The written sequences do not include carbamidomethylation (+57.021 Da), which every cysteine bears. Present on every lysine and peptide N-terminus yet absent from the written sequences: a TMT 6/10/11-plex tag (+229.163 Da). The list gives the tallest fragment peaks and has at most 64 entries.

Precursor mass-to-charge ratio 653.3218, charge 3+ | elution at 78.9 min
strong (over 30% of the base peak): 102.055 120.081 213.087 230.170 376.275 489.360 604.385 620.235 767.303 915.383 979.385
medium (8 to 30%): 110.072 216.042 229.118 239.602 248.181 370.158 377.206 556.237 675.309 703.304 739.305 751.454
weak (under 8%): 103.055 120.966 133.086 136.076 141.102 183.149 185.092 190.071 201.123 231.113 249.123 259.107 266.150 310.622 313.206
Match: M[Oxidation]Y[Phospho]FPDVEFDIK
Assignment confidence: very strong, 99%
PTMs: oxidation on M1 and phosphorylation on Y2; Molecular formula: C83[13C]8H135N14[15N]2O27PS; Monoisotopic mass: 1956.9350 Da; Error: +4.4 ppm; Bonds covered: 8 of 10; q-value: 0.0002; Protein match: Neuroblast differentiation-associated protein AHNAK (AHNAK, Q09666); Species: Homo sapiens; Neutral mass: 1956.944 Da
Fragment assignments:
imm E	102.06
imm F	120.08
imm Y	136.08
internal-PD-CO	185.09
internal-VE-CO	201.12
internal-PD	213.09
imm Y(ph)	216.04
internal-VE	229.12
tag ion	230.17
y1	376.28
b1	377.21
y2	489.36
b2-CH4SO	556.24
y3	604.39
b2	620.24
b3-CH4SO	703.30
a3	739.31
y4	751.45
b3	767.30
b5-CH4SO	915.38
b5	979.39

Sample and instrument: The sample is from Homo sapiens. Enzyme: trypsin. Fragment spectra were generated by HCD and measured on Q Exactive.